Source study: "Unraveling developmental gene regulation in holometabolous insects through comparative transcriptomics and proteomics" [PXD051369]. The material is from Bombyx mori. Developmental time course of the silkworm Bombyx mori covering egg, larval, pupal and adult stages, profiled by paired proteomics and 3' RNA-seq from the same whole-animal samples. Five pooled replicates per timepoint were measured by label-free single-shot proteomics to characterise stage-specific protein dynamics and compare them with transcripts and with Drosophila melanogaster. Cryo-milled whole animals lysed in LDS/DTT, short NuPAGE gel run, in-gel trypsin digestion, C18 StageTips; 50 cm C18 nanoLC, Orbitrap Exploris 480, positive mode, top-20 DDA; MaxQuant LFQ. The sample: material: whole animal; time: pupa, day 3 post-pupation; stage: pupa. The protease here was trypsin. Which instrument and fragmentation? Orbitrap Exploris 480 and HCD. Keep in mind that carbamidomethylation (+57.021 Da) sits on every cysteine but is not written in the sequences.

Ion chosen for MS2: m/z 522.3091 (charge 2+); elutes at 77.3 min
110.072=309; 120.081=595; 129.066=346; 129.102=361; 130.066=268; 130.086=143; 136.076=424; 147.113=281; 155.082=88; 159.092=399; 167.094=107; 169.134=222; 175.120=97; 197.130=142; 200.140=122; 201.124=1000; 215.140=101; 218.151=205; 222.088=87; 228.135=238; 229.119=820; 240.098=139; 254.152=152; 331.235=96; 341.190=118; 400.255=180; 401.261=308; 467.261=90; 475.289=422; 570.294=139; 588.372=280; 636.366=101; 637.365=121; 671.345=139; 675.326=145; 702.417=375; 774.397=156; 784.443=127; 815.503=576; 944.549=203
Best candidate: VELNIGSIAK
Certainty: 99%
Also possible: nothing close
Mods: none
Elemental formula: C46H82N12O15
Calculated monoisotopic mass: 1042.6023 Da
Error: +1.3 ppm
Bond coverage: 8 of 9
From protein: Dolichyl-diphosphooligosaccharide--protein glycosyltransferase subunit 2 (A0A8R2AKK8)
Protein positions: 452-461
Interpreted peaks:
y1-H2O 129.102
y1-NH3 130.086
y1 147.113
y2-H2O 200.140
a2 201.124
y2 218.151
internal LN 228.135
b2 229.119
y3 331.235
y4-H2O 400.255
y5 475.289
y6 588.372
y7 702.417
y8 815.503
y9 944.549